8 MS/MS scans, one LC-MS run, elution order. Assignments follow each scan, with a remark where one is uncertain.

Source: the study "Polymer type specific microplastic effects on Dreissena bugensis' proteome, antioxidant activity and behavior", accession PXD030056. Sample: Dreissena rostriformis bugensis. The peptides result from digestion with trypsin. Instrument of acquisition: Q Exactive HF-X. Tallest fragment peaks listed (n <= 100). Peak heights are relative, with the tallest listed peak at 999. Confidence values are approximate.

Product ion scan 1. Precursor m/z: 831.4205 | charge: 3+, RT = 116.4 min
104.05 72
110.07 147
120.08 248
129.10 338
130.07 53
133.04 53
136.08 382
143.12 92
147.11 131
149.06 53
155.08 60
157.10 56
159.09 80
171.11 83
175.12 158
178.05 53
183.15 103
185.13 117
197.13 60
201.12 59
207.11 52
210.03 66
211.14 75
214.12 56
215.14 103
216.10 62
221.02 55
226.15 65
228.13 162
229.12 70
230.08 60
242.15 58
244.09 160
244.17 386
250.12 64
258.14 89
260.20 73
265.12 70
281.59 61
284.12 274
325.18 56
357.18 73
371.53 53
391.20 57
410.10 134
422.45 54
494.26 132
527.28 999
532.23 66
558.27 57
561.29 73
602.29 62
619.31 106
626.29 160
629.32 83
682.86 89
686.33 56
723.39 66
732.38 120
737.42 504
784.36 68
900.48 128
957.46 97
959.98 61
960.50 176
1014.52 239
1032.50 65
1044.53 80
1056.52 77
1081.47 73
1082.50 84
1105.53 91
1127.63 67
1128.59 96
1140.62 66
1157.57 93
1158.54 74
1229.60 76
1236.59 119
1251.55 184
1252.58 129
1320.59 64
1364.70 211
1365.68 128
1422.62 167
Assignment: NEGQKEMYTLGIINYPIPGEPK picked at isotope +1, 80%; else NEGQKEMYTLGIIN[+0.9840]YPIPGEPK, 10%
The extra dalton could be deamidation or an isotope peak.
From protein: Actin-related protein 2/3 complex subunit 3 (DPMN_010265, A0A9D4MYH8)
Neutral mass: 2491.240 Da (M+1 peak)
Labelled peaks (first sequence):
m/z 104.05: M immonium
m/z 129.10: y1-H2O
m/z 136.08: Y immonium
m/z 147.11: y1
m/z 216.10: a2
m/z 226.15: y2-H2O
m/z 244.09: b2
m/z 244.17: y2
m/z 284.12: PGE internal
m/z 494.26: PIPGE internal
m/z 527.28: y5
m/z 532.23: b9-H2O(2+)
m/z 626.29: b11(2+)
m/z 737.42: y7
m/z 900.48: y8
m/z 1014.52: y9
m/z 1081.47: b9
m/z 1127.63: y10
m/z 1251.55: b11

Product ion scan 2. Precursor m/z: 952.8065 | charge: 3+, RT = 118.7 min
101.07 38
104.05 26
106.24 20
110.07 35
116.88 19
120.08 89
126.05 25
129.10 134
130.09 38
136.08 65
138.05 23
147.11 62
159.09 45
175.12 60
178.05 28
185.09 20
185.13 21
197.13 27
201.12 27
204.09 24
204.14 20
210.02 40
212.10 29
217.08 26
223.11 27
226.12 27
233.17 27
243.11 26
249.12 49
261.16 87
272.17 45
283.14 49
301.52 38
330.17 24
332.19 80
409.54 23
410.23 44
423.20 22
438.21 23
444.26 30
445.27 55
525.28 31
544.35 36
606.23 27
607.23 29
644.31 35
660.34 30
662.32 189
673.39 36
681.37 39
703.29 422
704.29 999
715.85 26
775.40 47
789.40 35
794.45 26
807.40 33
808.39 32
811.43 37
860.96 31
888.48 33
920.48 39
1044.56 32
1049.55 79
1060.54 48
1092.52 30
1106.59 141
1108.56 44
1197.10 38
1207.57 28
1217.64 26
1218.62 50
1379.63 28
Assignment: KMALTDFLSDEAGNQQGPGTSYVLANK picked at isotope +1, 95%
Monoisotopic mass: 2854.3807 Da
Share of listed intensity explained: 29%
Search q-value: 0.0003
From protein: RRM domain-containing protein (DPMN_076466, A0A9D4BQJ2)
Neutral mass: 2855.398 Da (M+1 peak)
Labelled peaks:
m/z 101.07: Q immonium
m/z 104.05: M immonium
m/z 120.08: F immonium
m/z 129.10: y1-H2O
m/z 130.09: y1-NH3
m/z 136.08: Y immonium
m/z 147.11: y1
m/z 212.10: GPG internal
m/z 243.11: AGN internal
m/z 261.16: y2
m/z 330.17: LTD internal
m/z 332.19: y3
m/z 444.26: b4
m/z 445.27: y4
m/z 525.28: y10(2+)
m/z 544.35: y5
m/z 660.34: b6
m/z 789.40: b7-H2O
m/z 794.45: y7
m/z 807.40: b7
m/z 920.48: b8
m/z 1049.55: y10
m/z 1106.59: y11
m/z 1379.63: b13

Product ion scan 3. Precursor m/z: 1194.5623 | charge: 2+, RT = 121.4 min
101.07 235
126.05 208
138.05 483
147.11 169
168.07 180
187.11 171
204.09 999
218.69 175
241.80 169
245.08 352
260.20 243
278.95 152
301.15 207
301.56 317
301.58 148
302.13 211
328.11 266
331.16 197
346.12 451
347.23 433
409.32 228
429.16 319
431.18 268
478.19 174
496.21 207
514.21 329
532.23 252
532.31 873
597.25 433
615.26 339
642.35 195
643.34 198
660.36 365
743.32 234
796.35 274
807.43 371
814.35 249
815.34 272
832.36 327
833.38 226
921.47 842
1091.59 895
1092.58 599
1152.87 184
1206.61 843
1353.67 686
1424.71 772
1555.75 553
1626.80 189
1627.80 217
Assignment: SVDETTQAMAFDGINFQGQSLK picked at isotope +1, 99%
Monoisotopic mass: 2386.1111 Da
Share of listed intensity explained: 68%
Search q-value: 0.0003
From protein: Splicing factor U2AF subunit (DPMN_024274, A0A9D4RC58)
Neutral mass: 2387.110 Da (M+1 peak)
Labelled peaks:
m/z 101.07: Q immonium
m/z 147.11: y1
m/z 187.11: b2
m/z 245.08: DE internal
m/z 260.20: y2
m/z 302.13: b3
m/z 328.11: DET-H2O internal
m/z 331.16: TTQ internal
m/z 346.12: DET internal
m/z 347.23: y3
m/z 431.18: b4
m/z 514.21: b5-H2O
m/z 532.23: b5
m/z 532.31: y5
m/z 615.26: b6-H2O
m/z 642.35: y6-H2O
m/z 643.34: y6-NH3
m/z 660.36: y6
m/z 743.32: b7-H2O
m/z 807.43: y7
m/z 814.35: b8-H2O
m/z 815.34: b8-NH3
m/z 832.36: b8
m/z 921.47: y8
m/z 1091.59: y10
m/z 1206.61: y11
m/z 1353.67: y12
m/z 1424.71: y13
m/z 1555.75: y14
m/z 1626.80: y15
m/z 1627.80: y15 13C

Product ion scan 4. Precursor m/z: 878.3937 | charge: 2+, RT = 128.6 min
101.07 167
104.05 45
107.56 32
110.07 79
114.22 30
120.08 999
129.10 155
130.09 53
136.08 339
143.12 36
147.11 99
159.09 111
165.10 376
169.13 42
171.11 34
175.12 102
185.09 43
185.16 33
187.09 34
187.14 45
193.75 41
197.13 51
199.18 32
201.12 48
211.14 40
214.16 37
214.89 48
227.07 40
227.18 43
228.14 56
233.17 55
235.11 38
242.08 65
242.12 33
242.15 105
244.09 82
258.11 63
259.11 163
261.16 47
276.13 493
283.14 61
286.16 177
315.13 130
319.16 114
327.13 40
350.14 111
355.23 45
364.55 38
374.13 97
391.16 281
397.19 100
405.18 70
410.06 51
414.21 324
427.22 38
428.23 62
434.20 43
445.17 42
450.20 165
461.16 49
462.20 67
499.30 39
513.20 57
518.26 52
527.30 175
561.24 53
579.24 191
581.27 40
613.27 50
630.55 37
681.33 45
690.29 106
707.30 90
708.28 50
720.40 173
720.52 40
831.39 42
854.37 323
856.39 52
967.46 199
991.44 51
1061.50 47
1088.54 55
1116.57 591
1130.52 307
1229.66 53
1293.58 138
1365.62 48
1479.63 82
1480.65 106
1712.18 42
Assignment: FQDAYYIFQEMGDK picked at isotope +1, 99%
Monoisotopic mass: 1753.7658 Da
Share of listed intensity explained: 53%
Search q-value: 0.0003
From protein: Coatomer subunit epsilon (DPMN_073255, A0A9D4BYP7)
Neutral mass: 1754.773 Da (M+1 peak)
Labelled peaks:
m/z 101.07: Q immonium
m/z 104.05: M immonium
m/z 120.08: F immonium
m/z 129.10: y1-H2O
m/z 130.09: y1-NH3
m/z 136.08: Y immonium
m/z 147.11: y1
m/z 233.17: IF-CO internal
m/z 235.11: AY internal
m/z 244.09: QD internal
m/z 258.11: QE internal
m/z 259.11: b2-NH3
m/z 261.16: IF internal
m/z 276.13: b2
m/z 319.16: y3
m/z 327.13: YY internal
m/z 350.14: DAY internal
m/z 374.13: b3-NH3
m/z 391.16: b3
m/z 405.18: FQE internal
m/z 445.17: b4-NH3
m/z 450.20: y4
m/z 462.20: b4
m/z 513.20: DAYY internal
m/z 518.26: IFQE internal
m/z 561.24: y5-H2O
m/z 579.24: y5
m/z 707.30: y6
m/z 854.37: y7
m/z 967.46: y8
m/z 1130.52: y9
m/z 1293.58: y10
m/z 1479.63: y12

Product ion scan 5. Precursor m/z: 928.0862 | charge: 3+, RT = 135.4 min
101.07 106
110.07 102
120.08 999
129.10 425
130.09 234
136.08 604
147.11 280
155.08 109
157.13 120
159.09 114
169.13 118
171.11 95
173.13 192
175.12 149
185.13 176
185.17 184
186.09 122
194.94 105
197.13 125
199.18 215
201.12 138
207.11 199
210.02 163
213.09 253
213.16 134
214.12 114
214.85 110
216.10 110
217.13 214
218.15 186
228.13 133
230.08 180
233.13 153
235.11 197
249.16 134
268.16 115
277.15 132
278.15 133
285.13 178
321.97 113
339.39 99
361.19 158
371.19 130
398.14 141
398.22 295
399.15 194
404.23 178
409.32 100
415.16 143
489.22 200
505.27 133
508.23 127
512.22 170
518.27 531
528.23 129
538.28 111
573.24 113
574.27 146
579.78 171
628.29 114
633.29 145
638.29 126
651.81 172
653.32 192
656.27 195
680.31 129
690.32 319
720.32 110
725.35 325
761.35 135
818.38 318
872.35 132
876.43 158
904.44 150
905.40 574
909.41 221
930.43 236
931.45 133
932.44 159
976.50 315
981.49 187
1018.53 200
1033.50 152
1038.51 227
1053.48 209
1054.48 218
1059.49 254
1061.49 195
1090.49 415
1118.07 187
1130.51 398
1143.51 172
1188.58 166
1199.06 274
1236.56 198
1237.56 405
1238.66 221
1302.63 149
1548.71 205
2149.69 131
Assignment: FHIPSDQNNPDADTVAEFYDQVMK picked at isotope +1, 90%
Monoisotopic mass: 2780.2388 Da
Share of listed intensity explained: 25%
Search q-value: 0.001
From protein: FACT complex subunit SSRP1 (DPMN_015261, A0A9D4N7F8)
Neutral mass: 2781.237 Da (M+1 peak)
Labelled peaks:
m/z 101.07: Q immonium
m/z 110.07: H immonium
m/z 120.08: F immonium
m/z 129.10: y1-H2O
m/z 130.09: y1-NH3
m/z 136.08: Y immonium
m/z 147.11: y1
m/z 278.15: y2
m/z 285.13: b2
m/z 398.22: b3
m/z 399.15: PDAD internal
m/z 505.27: y4
m/z 930.43: y7
m/z 1053.48: b9
m/z 1054.48: b9 13C
m/z 1059.49: y8
m/z 1130.51: y9

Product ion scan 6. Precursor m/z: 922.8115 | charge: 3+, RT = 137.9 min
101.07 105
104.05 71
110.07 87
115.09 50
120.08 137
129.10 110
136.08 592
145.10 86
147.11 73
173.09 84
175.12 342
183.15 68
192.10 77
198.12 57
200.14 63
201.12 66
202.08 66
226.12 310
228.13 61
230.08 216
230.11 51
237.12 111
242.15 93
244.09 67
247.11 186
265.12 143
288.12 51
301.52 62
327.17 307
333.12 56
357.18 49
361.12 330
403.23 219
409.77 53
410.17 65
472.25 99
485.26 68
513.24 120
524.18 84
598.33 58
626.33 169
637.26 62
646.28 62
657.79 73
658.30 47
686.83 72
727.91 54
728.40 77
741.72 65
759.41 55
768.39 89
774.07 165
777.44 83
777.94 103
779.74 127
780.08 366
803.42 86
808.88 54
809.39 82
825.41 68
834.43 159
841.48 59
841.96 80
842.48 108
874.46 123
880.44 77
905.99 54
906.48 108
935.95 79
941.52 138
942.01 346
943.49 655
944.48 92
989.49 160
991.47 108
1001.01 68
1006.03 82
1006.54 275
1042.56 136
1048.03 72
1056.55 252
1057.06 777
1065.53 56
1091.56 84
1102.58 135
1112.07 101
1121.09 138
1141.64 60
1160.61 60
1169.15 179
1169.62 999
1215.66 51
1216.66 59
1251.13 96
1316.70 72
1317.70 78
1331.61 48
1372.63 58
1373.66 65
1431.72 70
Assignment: YTYPQ[+0.9840]TEAQEVGWITRPLIDIDR picked at isotope +1, 60%; else YTYPQTEAQ[+0.9840]EVGWITRPLIDIDR picked at isotope +1, 20%; else YTYPQTEAQEVGWITRPLIDIDR picked at isotope +2, 10%
The extra dalton could be deamidation or an isotope peak.
From protein: Protein FAM183A (DPMN_082330, A0A9D3Y6R1)
Neutral mass: 2765.413 Da (M+1 peak)
Labelled peaks (first sequence):
m/z 101.07: Q immonium
m/z 136.08: Y immonium
m/z 175.12: y1
m/z 237.12: a2
m/z 247.11: b2-H2O
m/z 265.12: b2
m/z 357.18: QEV internal
m/z 403.23: y3
m/z 410.17: b3-H2O
m/z 637.26: b5-NH3
m/z 727.91: y12(2+)
m/z 777.44: y13(2+)
m/z 777.94: y13(2+) 13C
m/z 834.43: y21(3+)
m/z 841.48: y7
m/z 841.96: y14(2+)
m/z 842.48: y7 13C
m/z 905.99: y15(2+)
m/z 941.52: y16(2+)
m/z 942.01: y16(2+) 13C
m/z 1006.03: y17(2+)
m/z 1006.54: y17(2+) 13C
m/z 1048.03: y18-NH3(2+)
m/z 1056.55: y18(2+)
m/z 1057.06: y18(2+) 13C
m/z 1112.07: y19-H2O(2+)
m/z 1121.09: y19(2+)
m/z 1160.61: y20-H2O(2+)
m/z 1169.62: y20(2+)
m/z 1251.13: y21(2+)

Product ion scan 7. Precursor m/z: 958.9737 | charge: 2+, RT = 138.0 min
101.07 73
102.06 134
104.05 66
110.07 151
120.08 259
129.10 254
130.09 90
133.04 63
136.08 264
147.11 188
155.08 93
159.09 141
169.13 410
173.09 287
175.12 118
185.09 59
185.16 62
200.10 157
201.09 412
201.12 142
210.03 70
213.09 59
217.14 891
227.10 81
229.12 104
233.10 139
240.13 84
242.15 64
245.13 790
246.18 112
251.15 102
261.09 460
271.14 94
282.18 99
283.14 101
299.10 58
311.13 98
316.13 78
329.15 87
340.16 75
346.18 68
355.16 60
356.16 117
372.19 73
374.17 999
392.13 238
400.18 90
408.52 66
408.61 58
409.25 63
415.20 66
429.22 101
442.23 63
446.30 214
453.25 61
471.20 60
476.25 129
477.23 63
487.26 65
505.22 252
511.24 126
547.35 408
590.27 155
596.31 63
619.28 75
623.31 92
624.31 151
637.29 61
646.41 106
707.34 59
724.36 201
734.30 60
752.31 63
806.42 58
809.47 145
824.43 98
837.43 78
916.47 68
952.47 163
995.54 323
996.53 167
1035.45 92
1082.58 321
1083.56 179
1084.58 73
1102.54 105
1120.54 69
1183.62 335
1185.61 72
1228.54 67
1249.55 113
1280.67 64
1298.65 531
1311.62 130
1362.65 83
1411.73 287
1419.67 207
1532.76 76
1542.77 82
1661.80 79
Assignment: LMEMLDTSGEYVTSLVK picked at isotope +1, 99%
Monoisotopic mass: 1914.9319 Da
Share of listed intensity explained: 51%
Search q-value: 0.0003
From protein: Uncharacterized protein (DPMN_007487, A0A9D4RYF0)
Neutral mass: 1915.933 Da (M+1 peak)
Labelled peaks:
m/z 102.06: E immonium
m/z 104.05: M immonium
m/z 129.10: y1-H2O
m/z 130.09: y1-NH3
m/z 136.08: Y immonium
m/z 147.11: y1
m/z 201.12: VT internal
m/z 217.14: a2
m/z 229.12: LD internal
m/z 233.10: ME-CO internal
m/z 245.13: b2
m/z 246.18: y2
m/z 261.09: ME internal
m/z 346.18: a3
m/z 356.16: b3-H2O
m/z 374.17: b3
m/z 392.13: MEM internal
m/z 446.30: y4
m/z 505.22: b4
m/z 547.35: y5
m/z 646.41: y6
m/z 809.47: y7
m/z 995.54: y9
m/z 1082.58: y10
m/z 1183.62: y11
m/z 1298.65: y12
m/z 1411.73: y13
m/z 1542.77: y14

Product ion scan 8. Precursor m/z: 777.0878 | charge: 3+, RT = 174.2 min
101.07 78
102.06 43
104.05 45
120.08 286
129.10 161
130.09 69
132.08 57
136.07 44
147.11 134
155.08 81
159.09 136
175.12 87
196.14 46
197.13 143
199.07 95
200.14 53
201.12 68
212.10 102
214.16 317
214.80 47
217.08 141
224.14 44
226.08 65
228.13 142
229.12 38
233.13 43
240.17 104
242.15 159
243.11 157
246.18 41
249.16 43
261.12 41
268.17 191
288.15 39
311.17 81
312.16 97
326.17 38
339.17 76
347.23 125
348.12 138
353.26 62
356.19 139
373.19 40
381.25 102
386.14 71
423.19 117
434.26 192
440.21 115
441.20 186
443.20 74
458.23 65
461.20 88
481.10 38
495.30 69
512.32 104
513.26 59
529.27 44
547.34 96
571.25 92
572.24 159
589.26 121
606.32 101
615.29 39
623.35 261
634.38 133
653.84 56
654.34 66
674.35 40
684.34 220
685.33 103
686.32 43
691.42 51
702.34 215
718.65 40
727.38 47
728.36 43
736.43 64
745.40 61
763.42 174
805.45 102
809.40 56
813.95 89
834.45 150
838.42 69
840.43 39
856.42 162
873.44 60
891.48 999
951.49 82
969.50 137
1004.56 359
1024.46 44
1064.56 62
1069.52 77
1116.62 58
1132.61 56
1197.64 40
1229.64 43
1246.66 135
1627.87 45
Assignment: QISEMLPGILNQLGAESLSSLK picked at isotope +1, 99%
Monoisotopic mass: 2327.2406 Da
Share of listed intensity explained: 71%
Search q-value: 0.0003
From protein: Transcription factor BTF3 (DPMN_192604, A0A9D3Y508)
Neutral mass: 2328.242 Da (M+1 peak)
Labelled peaks:
m/z 101.07: a1
m/z 102.06: E immonium
m/z 104.05: M immonium
m/z 129.10: y1-H2O
m/z 130.09: y1-NH3
m/z 147.11: y1
m/z 155.08: PG internal
m/z 199.07: SE-H2O internal
m/z 200.14: LN-CO internal
m/z 201.12: IS internal
m/z 214.16: a2
m/z 217.08: SE internal
m/z 224.14: b2-H2O
m/z 228.13: LN internal
m/z 242.15: b2
m/z 243.11: NQ internal
m/z 268.17: LPG internal
m/z 288.15: SLS internal
m/z 311.17: b3-H2O
m/z 312.16: b3-NH3
m/z 347.23: y3
m/z 348.12: SEM internal
m/z 356.19: LNQ internal
m/z 381.25: LPGI internal
m/z 434.26: y4
m/z 440.21: b4-H2O
m/z 441.20: b4-NH3
m/z 458.23: b4
m/z 461.20: ISEM internal
m/z 495.30: PGILN internal
m/z 547.34: y5
m/z 571.25: b5-H2O
m/z 572.24: b5-NH3
m/z 589.26: b5
m/z 623.35: PGILNQ internal
m/z 634.38: y6
m/z 674.35: a6
m/z 684.34: b6-H2O
m/z 685.33: b6-NH3
m/z 702.34: b6
m/z 745.40: y7-H2O
m/z 763.42: y7
m/z 805.45: y16-NH3(2+)
m/z 813.95: y16(2+)
m/z 834.45: y8
m/z 838.42: b8-H2O
m/z 856.42: b8
m/z 891.48: y9
m/z 951.49: b9-H2O
m/z 969.50: b9
m/z 1004.56: y10
m/z 1064.56: b10-H2O
m/z 1132.61: y11
m/z 1229.64: y12-NH3
m/z 1246.66: y12